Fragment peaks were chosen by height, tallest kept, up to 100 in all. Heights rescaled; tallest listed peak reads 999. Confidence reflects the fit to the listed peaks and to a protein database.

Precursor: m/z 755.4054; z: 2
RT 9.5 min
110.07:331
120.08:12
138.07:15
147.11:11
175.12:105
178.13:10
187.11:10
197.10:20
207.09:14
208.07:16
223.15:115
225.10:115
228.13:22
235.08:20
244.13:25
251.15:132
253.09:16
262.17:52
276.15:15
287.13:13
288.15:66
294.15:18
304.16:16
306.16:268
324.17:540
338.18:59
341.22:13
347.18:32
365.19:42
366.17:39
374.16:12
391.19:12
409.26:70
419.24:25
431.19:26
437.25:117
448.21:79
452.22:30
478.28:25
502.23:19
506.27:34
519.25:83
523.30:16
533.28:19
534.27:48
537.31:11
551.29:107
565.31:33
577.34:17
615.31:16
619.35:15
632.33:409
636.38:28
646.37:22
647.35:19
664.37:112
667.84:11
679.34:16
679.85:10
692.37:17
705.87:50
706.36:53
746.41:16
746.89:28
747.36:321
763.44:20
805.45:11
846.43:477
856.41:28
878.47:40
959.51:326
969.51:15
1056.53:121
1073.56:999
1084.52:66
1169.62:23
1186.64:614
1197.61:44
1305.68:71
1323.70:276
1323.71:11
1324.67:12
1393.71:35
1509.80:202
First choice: VSHLNLVDLAGSER - 99%
Monoisotopic mass: 1508.7947 Da
Error: +1.0 ppm
Explained intensity: 90%
Backbone bonds with an ion: 13 of 13
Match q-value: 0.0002
Neutral mass: 1508.796 Da
Order not fixed by the main ion series: none
Matched peaks:
* 1073.56 = y10
* 1186.64 = y11
* 324.17 = b3
* 846.43 = y8
* 632.33 = y6
* 110.07 = immonium H
* 959.51 = y9
* 747.36 = y7
* 1323.70 = y12
* 306.16 = b3-H2O
* 1509.80 = parent
* 251.15 = internal HL
* 1056.53 = y10-NH3
* 437.25 = b4
* 223.15 = internal HL-CO
* 225.10 = internal SH
* 664.37 = b6
* 551.29 = b5
* 175.12 = y1
* 519.25 = y5
* 448.21 = y4
* 1305.68 = y12-H2O
* 409.26 = a4
* 338.18 = internal SHL
* 706.36 = y13++ isotope
* 705.87 = y13++
* 534.27 = b5-NH3
* 365.19 = internal HLN
* 878.47 = b8
* 1393.71 = y13-NH3
* 452.22 = internal SHLN
* 636.38 = a6
* 746.89 = parent-NH3++
* 431.19 = y4-NH3
* 478.28 = internal HLNL
* 419.24 = b4-H2O
* 1169.62 = y11-NH3
* 228.13 = internal LN
* 646.37 = b6-H2O
* 197.10 = internal SH-CO
* 763.44 = b7
* 533.28 = b5-H2O
* 502.23 = y5-NH3
* 647.35 = b6-NH3
* 523.30 = a5
* 304.16 = y2
* 615.31 = y6-NH3
* 207.09 = internal SH-H2O
* 341.22 = internal LNL
* 287.13 = y2-NH3
* 391.19 = y3
* 374.16 = y3-NH3
* 187.11 = b2

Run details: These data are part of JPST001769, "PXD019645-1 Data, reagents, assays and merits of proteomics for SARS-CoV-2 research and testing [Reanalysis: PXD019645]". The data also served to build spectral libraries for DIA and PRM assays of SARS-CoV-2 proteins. Cleavage enzyme: trypsin. Mass spectrometer: Orbitrap Fusion Lumos.